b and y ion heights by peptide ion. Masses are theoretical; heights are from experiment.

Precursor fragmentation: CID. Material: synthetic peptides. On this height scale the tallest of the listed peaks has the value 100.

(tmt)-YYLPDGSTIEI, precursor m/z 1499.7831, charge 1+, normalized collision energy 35
556.30	34	b2
669.38	69	b3
766.43	2	b4
831.41	19	y8
881.46	100	b5
938.48	7	b6
944.49	8	y9
1025.51	17	b7
1107.56	4	y10
1126.56	25	b8
1239.65	45	b9
1368.69	71	b10

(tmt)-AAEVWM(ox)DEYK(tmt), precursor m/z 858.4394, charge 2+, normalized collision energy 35
501.29	75	b3
539.34	50	y2
600.36	50	b4
668.38	100	y3
786.43	25	b5

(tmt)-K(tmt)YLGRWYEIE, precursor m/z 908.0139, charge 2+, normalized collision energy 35
533.27	2	y8²⁺
538.85	7	b5²⁺
587.43	6	b1
631.89	6	b6²⁺
713.42	12	b7²⁺
750.49	4	b2
777.95	100	b8²⁺
834.49	37	b9²⁺
863.58	5	b3
920.60	1	b4
952.45	5	y7
1065.54	2	y8
1076.70	2	b5
1228.60	6	y9
1554.88	1	b8

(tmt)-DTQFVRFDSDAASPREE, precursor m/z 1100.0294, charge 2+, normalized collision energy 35
345.20	1	b1
530.26	5	y4
574.30	3	b3
612.26	2	y11²⁺
617.29	3	y5
619.82	2	b8²⁺
663.34	2	b9²⁺
688.33	3	y6
690.31	1	y12²⁺
720.85	3	b10²⁺
721.37	5	b4
739.85	3	y13²⁺
756.37	2	b11²⁺
759.36	61	y7
813.38	1	y14²⁺
820.44	2	b5
835.40	2	b13²⁺
874.39	2	y8
877.41	1	y15²⁺
883.93	2	b14²⁺
927.93	100	y16²⁺
961.42	52	y9
961.98	12	b15²⁺
976.54	7	b6
1026.50	30	b16²⁺
1076.45	6	y10
1123.61	2	b7
1223.52	4	y11
1238.64	39	b8
1325.67	2	b9
1440.70	45	b10
1511.73	2	b11
1582.77	2	b12
1669.80	1	b13

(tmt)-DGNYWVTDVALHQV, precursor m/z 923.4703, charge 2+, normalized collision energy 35
383.20	6	y3
496.29	1	y4
567.32	2	y5
679.32	3	b4
751.38	3	y13²⁺
781.42	2	y7
800.90	32	b12²⁺
864.93	100	b13²⁺
865.40	40	b5
882.47	4	y8
964.47	7	b6
1065.52	2	b7
1167.62	1	y10
1180.55	16	b8
1279.62	7	b9
1350.65	11	b10
1463.74	23	b11
1501.74	1	y13
1600.80	1	b12

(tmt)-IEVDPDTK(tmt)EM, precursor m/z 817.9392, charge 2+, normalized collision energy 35
343.25	7	b1
472.30	16	b2
571.37	8	b3
636.36	3	y3
678.89	4	b8²⁺
686.39	100	b4
737.41	39	y4
743.41	18	b9²⁺
852.43	1	y5
898.47	25	b6
949.49	94	y6
999.52	1	b7
1064.51	8	y7
1163.58	7	y8
1292.62	7	y9

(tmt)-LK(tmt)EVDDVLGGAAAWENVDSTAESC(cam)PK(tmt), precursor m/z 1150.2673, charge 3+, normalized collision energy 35
376.28	21	y1
425.22	3	y5²⁺
473.33	50	y2
522.33	21	b5²⁺
579.84	34	b6²⁺
629.38	8	b7²⁺
633.36	13	y3
661.83	3	y10²⁺
685.92	13	b8²⁺
700.51	3	b2
714.43	5	b9²⁺
718.85	5	y11²⁺
720.39	34	y4
742.94	8	b10²⁺
778.46	45	b11²⁺
813.98	55	b12²⁺
829.55	3	b3
849.43	100	y5
876.41	5	y13²⁺
911.93	5	y14²⁺
920.47	32	y6
928.62	21	b4
942.54	16	b14²⁺
947.45	3	y15²⁺
982.96	5	y16²⁺
1007.06	32	b15²⁺
1011.48	5	y17²⁺
1021.52	13	y7
1039.99	8	y18²⁺
1043.65	11	b5
1064.08	42	b16²⁺
1096.53	21	y19²⁺
1108.55	34	y8
1113.61	89	b17²⁺
1158.68	8	b6
1171.13	34	b18²⁺
1214.64	16	b19²⁺
1223.58	58	y9
1257.75	8	b7
1265.17	21	b20²⁺
1300.68	26	b21²⁺
1322.65	16	y10
1365.21	55	b22²⁺
1370.83	18	b8
1408.72	37	b23²⁺
1427.85	8	b9
1436.69	21	y11
1484.87	5	b10
1488.74	58	b24²⁺
1537.26	5	b25²⁺
1555.91	16	b11
1565.73	24	y12
1626.95	13	b12
1697.98	11	b13
1751.81	18	y13
1822.85	8	y14
1884.06	5	b14
1893.89	5	y15

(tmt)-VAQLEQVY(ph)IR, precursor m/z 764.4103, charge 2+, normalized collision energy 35
288.20	5	y2
329.24	57	b1
400.28	40	b2
500.75	12	y7²⁺
528.33	72	b3
531.23	33	y3
564.78	1	y8²⁺
600.29	1	y9²⁺
630.30	25	y4
641.42	55	b4
770.46	42	b5
887.40	16	y6
898.52	59	b6
997.59	51	b7
1000.49	48	y7
1128.54	1	y8
1199.58	100	y9
1240.62	24	b8
1353.70	33	b9

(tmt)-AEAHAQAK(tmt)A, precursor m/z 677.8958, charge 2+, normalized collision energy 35
301.21	13	b1
323.71	1	y4²⁺
419.22	1	b6²⁺
427.76	4	y6²⁺
430.25	44	b2
447.31	27	y2
463.27	4	y7²⁺
501.29	29	b3
518.35	23	y3
527.80	4	y8²⁺
633.37	100	b8²⁺
638.35	38	b4
646.41	55	y4
709.38	18	b5
717.45	29	y5
837.44	18	b6
854.50	30	y6
908.48	9	b7
925.54	36	y7
1054.58	13	y8

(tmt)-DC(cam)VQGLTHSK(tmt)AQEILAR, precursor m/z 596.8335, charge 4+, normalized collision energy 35
175.12	2	y1
345.20	9	b1
359.24	2	y3
461.28	38	y10³⁺
472.32	11	y4
494.96	9	y11³⁺
505.23	22	b2
528.96	24	b10³⁺
532.65	7	y12³⁺
551.66	16	y13³⁺
552.64	22	b11³⁺
570.79	9	b8²⁺
579.36	27	y8²⁺
601.37	7	y5
604.30	18	b3
614.30	13	b9²⁺
622.88	93	y9²⁺
638.34	29	b13³⁺
676.03	18	b14³⁺
680.71	7	y16³⁺
691.41	100	y10²⁺
713.73	13	b15³⁺
729.43	9	y6
732.35	24	b4
737.40	29	b16³⁺
741.93	100	y11²⁺
789.38	36	b5
798.48	11	y12²⁺
800.46	16	y7
826.99	60	y13²⁺
828.45	18	b11²⁺
891.02	11	y14²⁺
892.48	2	b12²⁺
902.46	16	b6
1003.51	13	b7

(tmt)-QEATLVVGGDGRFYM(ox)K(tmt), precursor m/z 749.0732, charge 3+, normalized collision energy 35
487.27	14	b2
523.79	100	y6²⁺
706.89	14	b12²⁺
772.44	14	b5
871.51	29	b6
879.97	14	y14²⁺
944.50	29	y15²⁺
970.58	14	b7
1046.57	14	y6
1199.65	43	b10

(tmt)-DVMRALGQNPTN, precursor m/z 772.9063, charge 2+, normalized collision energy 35
234.11	1	y2
331.16	16	y3
345.20	31	b1
444.27	12	b2
445.20	9	y4
458.27	4	b6²⁺
486.78	3	b7²⁺
551.28	21	y10²⁺
575.31	9	b3
600.81	3	y11²⁺
607.83	94	b9²⁺
630.28	4	y6
656.36	48	b10²⁺
706.88	100	b11²⁺
731.41	15	b4
743.37	7	y7
802.44	8	b5
814.41	2	y8
915.53	33	b6
970.51	7	y9
972.55	12	b7
1100.61	25	b8
1101.55	16	y10
1200.62	23	y11
1214.65	46	b9

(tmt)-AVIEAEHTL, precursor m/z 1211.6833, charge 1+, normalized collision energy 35
400.28	9	b2
513.36	11	b3
570.29	1	y5
642.40	36	b4
699.33	3	y6
713.44	34	b5
812.41	5	y7
842.48	100	b6
911.48	23	y8
979.54	62	b7
1080.59	60	b8